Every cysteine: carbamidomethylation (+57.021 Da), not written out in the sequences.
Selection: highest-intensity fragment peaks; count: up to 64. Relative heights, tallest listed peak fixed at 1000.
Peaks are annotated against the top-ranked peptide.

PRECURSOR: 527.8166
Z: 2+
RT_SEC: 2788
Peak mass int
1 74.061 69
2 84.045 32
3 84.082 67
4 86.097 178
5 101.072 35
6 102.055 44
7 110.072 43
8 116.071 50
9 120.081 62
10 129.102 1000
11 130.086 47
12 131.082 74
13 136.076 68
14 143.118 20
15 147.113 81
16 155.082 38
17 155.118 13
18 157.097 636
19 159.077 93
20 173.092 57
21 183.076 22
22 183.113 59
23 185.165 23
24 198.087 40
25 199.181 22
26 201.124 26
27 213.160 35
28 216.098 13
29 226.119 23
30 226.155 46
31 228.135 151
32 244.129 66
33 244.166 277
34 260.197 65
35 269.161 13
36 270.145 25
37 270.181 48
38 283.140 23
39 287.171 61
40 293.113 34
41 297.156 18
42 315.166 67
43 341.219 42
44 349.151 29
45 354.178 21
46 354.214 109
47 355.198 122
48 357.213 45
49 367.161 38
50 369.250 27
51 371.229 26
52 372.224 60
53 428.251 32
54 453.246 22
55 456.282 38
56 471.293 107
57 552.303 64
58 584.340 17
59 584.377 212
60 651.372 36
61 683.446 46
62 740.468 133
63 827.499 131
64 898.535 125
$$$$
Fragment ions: 147.113 y_1 | 244.166 y_2 | 372.224 y_3 | 471.293 y_4 | 584.377 y_5 | 683.446 y_6 | 740.468 y_7 | 827.499 y_8 | 898.535 y_9 | 157.097 b_2 | 228.135 b_3 | 315.166 b_4 | 584.340 b_7 | 130.086 y_1-NH3 | 226.155 y_2-H2O | 354.214 y_3-H2O | 355.198 y_3-NH3 | 297.156 b_4-H2O | 354.178 b_5-H2O | 453.246 b_6-H2O | 129.102 a_2 | 287.171 a_4 | 131.082 internal AS-CO | 159.077 internal AS | 185.165 internal VL-CO | 198.087 internal ASG-H2O | 213.160 internal VL | 216.098 internal ASG | 226.119 internal QP | 244.129 internal SGV | 270.181 internal GVL | 341.219 internal LVQ | 357.213 internal SGVL | 369.250 internal GVLV | 84.045 Imm-Q-NH3 | 84.082 Imm-K-NH3 | 86.097 Imm-L/I | 101.072 Imm-Q
Putative IDs:
  GVASGVLVQPK [99%]
Elemental formula: C47H83N13O14
Calculated mass: 1053.6182 Da
Precursor error: +0.4 ppm
Explained intensity: 81%
Neutral mass: 1053.619 Da
Residues the ladder does not order: G1-V2

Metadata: The proteins were cleaved with trypsin. For these measurements the instrument was Q Exactive.